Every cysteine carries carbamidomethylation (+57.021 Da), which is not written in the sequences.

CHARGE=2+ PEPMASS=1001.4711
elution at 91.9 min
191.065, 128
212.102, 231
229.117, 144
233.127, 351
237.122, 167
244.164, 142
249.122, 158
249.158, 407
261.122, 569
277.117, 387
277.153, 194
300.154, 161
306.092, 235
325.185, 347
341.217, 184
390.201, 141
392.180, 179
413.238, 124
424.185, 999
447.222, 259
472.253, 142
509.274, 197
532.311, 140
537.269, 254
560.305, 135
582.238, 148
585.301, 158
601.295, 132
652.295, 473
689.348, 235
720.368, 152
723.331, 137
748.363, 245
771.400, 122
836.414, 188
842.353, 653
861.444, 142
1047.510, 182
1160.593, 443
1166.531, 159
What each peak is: y2+ at 191.065; y3+ at 306.092; y5+ at 582.238; y7+ at 842.353; y10+ at 1166.531; b2+ at 277.117; b3+ at 390.201; b4+ at 447.222; b5+ at 560.305; b6+ at 689.348; b7+ at 836.414; b9+ at 1047.510; b10+ at 1160.593; a2+ at 249.122; a5+ at 532.311; internal ELG at 300.154; internal PNL at 325.185; internal YID at 392.180; internal ELGL at 413.238; internal PYY at 424.185; internal FPNL at 472.253; internal LPYY at 537.269; internal PNLPY at 585.301; internal PYYID at 652.295; internal PNLPYY at 748.363
Proposed peptide: FELGLEFPNLPYYIDGD
Est. probability: 99%
Calculated mass: 2000.9408 Da
Mass error: -6.5 ppm
Cleavages seen: 11 of 16
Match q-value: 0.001
Species: Schistosoma japonicum
Order taken from the database: F1-E2, P8-N9, P11-Y12, Y13-I14, G16-D17

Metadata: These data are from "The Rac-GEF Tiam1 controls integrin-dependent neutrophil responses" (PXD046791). The sample is from Mus musculus. The protease here was trypsin. How were the spectra acquired? On Orbitrap Fusion Lumos, using HCD.